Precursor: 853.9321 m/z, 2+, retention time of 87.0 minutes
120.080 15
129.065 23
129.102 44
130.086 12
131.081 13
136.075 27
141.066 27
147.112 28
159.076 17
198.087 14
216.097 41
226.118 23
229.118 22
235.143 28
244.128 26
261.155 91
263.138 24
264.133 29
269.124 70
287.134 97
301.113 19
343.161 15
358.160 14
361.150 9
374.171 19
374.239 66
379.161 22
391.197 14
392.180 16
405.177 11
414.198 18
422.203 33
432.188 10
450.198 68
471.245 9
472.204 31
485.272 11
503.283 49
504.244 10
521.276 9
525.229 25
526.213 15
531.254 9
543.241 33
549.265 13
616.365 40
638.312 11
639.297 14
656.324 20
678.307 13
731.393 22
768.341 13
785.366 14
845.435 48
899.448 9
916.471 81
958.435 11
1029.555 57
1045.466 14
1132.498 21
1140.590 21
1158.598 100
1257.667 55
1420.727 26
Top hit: ASQYVELANDLEINK (99%)
Mods: none
Calculated mass: 1705.8523 Da
Precursor mass error: -1.5 ppm
Explained intensity: 83%
Cleavages seen: 13 of 14
Measured neutral mass: 1705.850 Da
Peak identities: 129.102 y1-H2O+ | 130.086 y1-NH3+ | 131.081 a2+ | 136.075 imm. Y | 141.066 b2-H2O+ | 147.112 y1+ | 159.076 b2+ | 198.087 int. SQ-H2O | 216.097 int. SQ | 229.118 int. VE | 235.143 int. YV-CO | 244.128 y2-NH3+ | 261.155 y2+ | 263.138 int. YV | 269.124 b3-H2O+ | 287.134 b3+ | 301.113 int. AND | 343.161 int. NDL | 358.160 int. DLE | 361.150 int. SQY-H2O | 374.171 int. YVE-H2O | 374.239 y3+ | 379.161 int. SQY | 391.197 int. QYV | 392.180 int. YVE | 414.198 int. LAND | 422.203 a4+ | 432.188 b4-H2O+ | 450.198 b4+ | 471.245 int. DLEI | 472.204 int. NDLE | 485.272 y4-H2O+ | 503.283 y4+ | 531.254 b5-H2O+ | 549.265 b5+ | 616.365 y5+ | 678.307 b6+ | 731.393 y6+ | 845.435 y7+ | 899.448 y8-NH3+ | 916.471 y8+ | 1029.555 y9+ | 1140.590 y10-H2O+ | 1158.598 y10+ | 1257.667 y11+ | 1420.727 y12+

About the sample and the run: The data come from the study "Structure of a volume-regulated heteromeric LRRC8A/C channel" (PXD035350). The study covers Homo sapiens and Mus musculus. Peptides were produced with trypsin as the protease. MS/MS acquired on Orbitrap Exploris 480.